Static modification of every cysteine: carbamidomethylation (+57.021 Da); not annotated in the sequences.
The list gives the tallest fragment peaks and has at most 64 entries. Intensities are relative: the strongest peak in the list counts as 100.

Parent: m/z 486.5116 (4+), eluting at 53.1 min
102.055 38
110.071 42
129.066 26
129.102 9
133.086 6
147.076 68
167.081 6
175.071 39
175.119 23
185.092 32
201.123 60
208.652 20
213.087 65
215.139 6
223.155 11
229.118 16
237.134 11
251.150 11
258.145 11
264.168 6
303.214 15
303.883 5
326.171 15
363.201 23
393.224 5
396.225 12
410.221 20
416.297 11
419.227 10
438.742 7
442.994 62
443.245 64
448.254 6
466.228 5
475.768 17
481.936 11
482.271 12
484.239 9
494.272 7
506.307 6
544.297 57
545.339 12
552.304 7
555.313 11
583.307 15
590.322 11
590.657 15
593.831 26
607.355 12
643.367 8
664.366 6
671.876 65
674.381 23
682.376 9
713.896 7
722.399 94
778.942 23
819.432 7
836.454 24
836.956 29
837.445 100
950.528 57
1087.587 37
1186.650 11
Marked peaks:
837.445	y6
722.399	y12^2
147.076	a2
671.876	y11^2
213.087	int PD
443.245	y15^4+i
442.994	y15^4
201.123	int DL-CO
544.297	y8^2
950.528	y7
110.071	H immonium
175.071	b2
102.055	E immonium
1087.587	y8
185.092	int SP
836.956	y14^2+i
593.831	y9^2
836.454	y14^2
363.201	y8^3
674.381	y5
778.942	y13^2
175.119	y1
410.221	y6-H2O^2
208.652	y3^2
475.768	y7^2
229.118	int DL
326.171	int PDL
590.657	y15^3+i
303.214	y2
583.307	int PDLTGV
396.225	y9^3
482.271	y12^3+i
545.339	y4
481.936	y12^3
1186.650	y9
237.134	int VH
590.322	y15^3
251.150	int HI
258.145	int TGV
416.297	y3
223.155	int HI-CO
419.227	y6^2
484.239	int PDLTG
643.367	y10^2
819.432	y6-H2O
167.081	int SP-H2O
448.254	y11^3
215.139	int LT
264.168	y4-H2O^2
393.224	int GVVH
Possible sequences: {"SSPDLTGVVHIYEELKR": 0.99}
Mods: none | Theoretical neutral mass: 1942.0160 Da | Precursor error: +0.7 ppm | Matched intensity: 92% | Neutral mass: 1942.017 Da

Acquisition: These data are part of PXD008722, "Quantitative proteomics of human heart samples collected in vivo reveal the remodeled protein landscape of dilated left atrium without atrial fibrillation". Species sampled: Homo sapiens. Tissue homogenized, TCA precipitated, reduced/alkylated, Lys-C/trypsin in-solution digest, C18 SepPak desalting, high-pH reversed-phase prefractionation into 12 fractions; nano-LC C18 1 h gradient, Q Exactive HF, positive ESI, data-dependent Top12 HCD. Experimental condition: material: right atrium biopsy; clinical group: mitral valve regurgitation; fraction: 1. Digestion enzyme: trypsin. Method used for fragmentation: HCD.